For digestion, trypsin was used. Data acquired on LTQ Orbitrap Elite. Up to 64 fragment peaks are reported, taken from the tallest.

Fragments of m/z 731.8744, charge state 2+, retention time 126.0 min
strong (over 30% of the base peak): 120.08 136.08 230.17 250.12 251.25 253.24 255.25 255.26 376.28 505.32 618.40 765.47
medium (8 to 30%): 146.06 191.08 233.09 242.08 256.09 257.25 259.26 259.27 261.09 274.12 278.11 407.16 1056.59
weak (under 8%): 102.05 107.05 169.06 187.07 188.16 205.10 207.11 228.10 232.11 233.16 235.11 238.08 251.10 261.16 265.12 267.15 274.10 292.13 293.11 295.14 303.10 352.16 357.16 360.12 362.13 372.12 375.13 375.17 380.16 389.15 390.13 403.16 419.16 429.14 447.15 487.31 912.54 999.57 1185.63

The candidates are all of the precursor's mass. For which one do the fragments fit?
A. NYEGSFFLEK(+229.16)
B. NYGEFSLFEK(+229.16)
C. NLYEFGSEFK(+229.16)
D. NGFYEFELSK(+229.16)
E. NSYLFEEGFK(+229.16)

A: NYEGSFFLEK(+229.16).

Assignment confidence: high
Fragment matches:
- 376.28: y1
- 505.32: y2
- 618.40: y3
- 765.47: y4
- 912.54: y5
- 999.57: y6
- 1056.59: y7
- 1185.63: y8
- 278.11: b2
- 407.16: b3
- 487.31: y2-H2O
- 261.09: b2-NH3
- 389.15: b3-H2O
- 390.13: b3-NH3
- 447.15: b4-NH3
- 250.12: a2
- 169.06: internal EG-H2O
- 187.07: internal EG
- 207.11: internal SF-CO
- 233.16: internal FL-CO
- 235.11: internal SF
- 256.09: internal EGS-H2O
- 261.16: internal FL
- 265.12: internal YE-CO
- 267.15: internal FF-CO
- 274.10: internal EGS
- 274.12: internal GSF-H2O
- 292.13: internal GSF
- 293.11: internal YE
- 295.14: internal FF
- 102.05: immonium E
- 120.08: immonium F
- 136.08: immonium Y
- 230.17: tag ion